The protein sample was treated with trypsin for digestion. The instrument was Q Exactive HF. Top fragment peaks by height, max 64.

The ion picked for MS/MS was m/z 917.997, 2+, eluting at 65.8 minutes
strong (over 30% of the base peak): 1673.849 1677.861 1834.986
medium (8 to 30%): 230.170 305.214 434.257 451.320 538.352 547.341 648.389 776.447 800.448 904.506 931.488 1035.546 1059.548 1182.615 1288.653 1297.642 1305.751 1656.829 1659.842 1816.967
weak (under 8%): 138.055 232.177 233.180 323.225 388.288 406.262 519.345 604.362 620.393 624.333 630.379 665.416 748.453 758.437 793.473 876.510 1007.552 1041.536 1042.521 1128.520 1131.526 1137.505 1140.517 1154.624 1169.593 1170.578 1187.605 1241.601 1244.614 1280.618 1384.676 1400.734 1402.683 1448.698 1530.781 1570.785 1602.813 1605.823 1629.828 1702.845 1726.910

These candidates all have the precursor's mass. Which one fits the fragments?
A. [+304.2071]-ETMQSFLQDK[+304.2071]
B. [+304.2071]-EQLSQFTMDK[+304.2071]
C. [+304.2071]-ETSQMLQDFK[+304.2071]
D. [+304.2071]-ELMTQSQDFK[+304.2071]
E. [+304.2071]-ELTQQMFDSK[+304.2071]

Final answer: E, [+304.2071]-ELTQQMFDSK[+304.2071].

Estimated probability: 99%
Fragment annotation:
- 305.214: tag ion
- 406.262: a1
- 434.257: b1
- 451.320: y1
- 519.345: a2
- 538.352: y2
- 547.341: b2
- 620.393: a3
- 630.379: b3-18
- 648.389: b3
- 748.453: a4
- 758.437: b4-18
- 776.447: b4
- 800.448: y4
- 876.510: a5
- 904.506: b5
- 931.488: y5
- 1007.552: a6
- 1035.546: b6
- 1041.536: y6-18
- 1042.521: y6-17
- 1059.548: y6
- 1154.624: a7
- 1169.593: y7-18
- 1170.578: y7-17
- 1182.615: b7
- 1187.605: y7
- 1280.618: b8-17
- 1288.653: y8
- 1297.642: b8
- 1384.676: b9
- 1834.986: precursor